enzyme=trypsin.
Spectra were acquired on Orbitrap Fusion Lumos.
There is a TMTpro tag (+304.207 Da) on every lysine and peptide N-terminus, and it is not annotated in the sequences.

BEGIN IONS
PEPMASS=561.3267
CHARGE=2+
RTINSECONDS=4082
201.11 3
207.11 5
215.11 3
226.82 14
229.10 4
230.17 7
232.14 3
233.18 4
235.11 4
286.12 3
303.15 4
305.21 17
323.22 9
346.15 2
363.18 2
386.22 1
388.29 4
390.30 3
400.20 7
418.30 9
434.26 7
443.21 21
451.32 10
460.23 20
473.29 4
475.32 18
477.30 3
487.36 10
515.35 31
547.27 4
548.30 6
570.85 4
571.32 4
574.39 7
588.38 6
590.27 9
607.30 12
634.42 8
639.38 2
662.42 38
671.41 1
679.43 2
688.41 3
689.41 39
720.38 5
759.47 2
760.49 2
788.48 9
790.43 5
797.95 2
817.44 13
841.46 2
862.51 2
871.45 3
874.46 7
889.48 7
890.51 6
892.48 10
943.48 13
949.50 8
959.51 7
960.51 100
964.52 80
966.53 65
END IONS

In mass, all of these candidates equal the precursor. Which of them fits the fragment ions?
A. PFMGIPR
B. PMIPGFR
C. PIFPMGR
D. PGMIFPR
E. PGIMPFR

The answer is C.

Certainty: 98%
Assigned peaks:
| m/z | ion |
|---|---|
| 662.42 | b3 |
| 515.35 | b2 |
| 443.21 | y4-NH3 |
| 460.23 | y4 |
| 305.21 | tag ion |
| 607.30 | y5 |
| 487.36 | a2 |
| 590.27 | y5-NH3 |
| 634.42 | a3 |
| 890.51 | b5 |
| 720.38 | y6 |
| 232.14 | y2 |
| 286.12 | PMG internal |
| 215.11 | y2-NH3 |
| 346.15 | y3-NH3 |
| 363.18 | y3 |
| 862.51 | a5 |
| 759.47 | b4 |